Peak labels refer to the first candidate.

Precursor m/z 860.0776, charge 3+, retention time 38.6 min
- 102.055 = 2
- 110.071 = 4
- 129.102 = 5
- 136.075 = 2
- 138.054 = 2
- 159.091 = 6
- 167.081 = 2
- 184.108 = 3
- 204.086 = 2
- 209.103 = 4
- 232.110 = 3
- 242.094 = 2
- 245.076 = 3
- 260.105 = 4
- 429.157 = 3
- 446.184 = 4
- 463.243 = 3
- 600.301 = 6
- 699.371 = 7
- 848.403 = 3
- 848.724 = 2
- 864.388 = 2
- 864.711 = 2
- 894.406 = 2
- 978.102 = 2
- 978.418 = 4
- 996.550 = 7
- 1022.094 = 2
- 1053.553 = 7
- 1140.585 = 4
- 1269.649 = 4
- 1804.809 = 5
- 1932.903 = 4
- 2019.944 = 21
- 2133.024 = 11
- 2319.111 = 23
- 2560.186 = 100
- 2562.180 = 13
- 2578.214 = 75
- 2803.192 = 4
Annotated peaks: 2578.214 is prec+, 2319.111 is y19+, 2019.944 is y17+, 2133.024 is y18+, 996.550 is y8+, 699.371 is y5+, 1053.553 is y9+, 159.091 is W immonium, 600.301 is y4+, 1804.809 is y15+, 110.071 is H immonium, 1269.649 is y11+, 1140.585 is y10+, 1932.903 is y16+, 446.184 is b3+, 260.105 is b2+, 429.157 is b3-NH3+, 232.110 is a2+, 463.243 is y3+, 242.094 is b2-H2O+, 894.406 is y15-NH3++, 136.075 is Y immonium, 102.055 is E immonium
Candidates:
#1 QMWISKQEYDESGPSIVHRKC[+57.0215] (99%)
Mods: carbamidomethylation on C21; Theoretical neutral mass: 2577.2104 Da; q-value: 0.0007; Measured neutral mass: 2577.211 Da

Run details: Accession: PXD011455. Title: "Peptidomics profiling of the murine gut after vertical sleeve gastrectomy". The sample derives from Mus musculus. Conditions of this sample: extract: 80% acetonitrile supernatant, HLB solid phase extraction, reduced and alkylated peptides. Enzyme field: none; sample not digested. Acquisition was done on Q Exactive.